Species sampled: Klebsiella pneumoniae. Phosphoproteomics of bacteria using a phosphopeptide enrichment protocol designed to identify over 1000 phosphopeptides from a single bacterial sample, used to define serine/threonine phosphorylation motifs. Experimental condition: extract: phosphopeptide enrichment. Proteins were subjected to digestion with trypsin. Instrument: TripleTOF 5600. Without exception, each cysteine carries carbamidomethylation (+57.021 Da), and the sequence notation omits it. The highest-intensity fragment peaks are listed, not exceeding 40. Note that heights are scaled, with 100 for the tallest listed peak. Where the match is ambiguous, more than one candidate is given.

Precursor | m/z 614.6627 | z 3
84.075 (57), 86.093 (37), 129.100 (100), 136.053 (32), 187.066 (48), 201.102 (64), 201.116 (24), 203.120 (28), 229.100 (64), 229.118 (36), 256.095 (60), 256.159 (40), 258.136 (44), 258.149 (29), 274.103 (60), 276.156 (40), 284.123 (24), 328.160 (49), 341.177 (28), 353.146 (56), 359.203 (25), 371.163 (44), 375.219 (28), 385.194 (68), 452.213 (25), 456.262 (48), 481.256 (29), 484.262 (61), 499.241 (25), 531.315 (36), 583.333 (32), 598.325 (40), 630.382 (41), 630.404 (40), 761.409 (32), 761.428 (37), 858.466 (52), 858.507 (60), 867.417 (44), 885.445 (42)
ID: GESLKPGESVPMVGVVEK (99%)
Chemical formula: C80H136N20O27S
Mass error: +3.2 ppm
Intensity explained: 38%
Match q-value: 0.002
Order not fixed by the main ion series: G1-S3, L4-K5, P6-S9, G14-V15, E17-K18
Ions assigned:
276.156  y2
375.219  y3
531.315  y5
630.382  y6
761.428  y7
858.466  y8
274.103  b3
258.149  b5^2
885.445  b9
256.095  b3-H2O
867.417  b9-H2O
284.123  internal-PGE
385.194  internal-PMVG
484.262  internal-PMVGV
583.333  internal-PMVGVV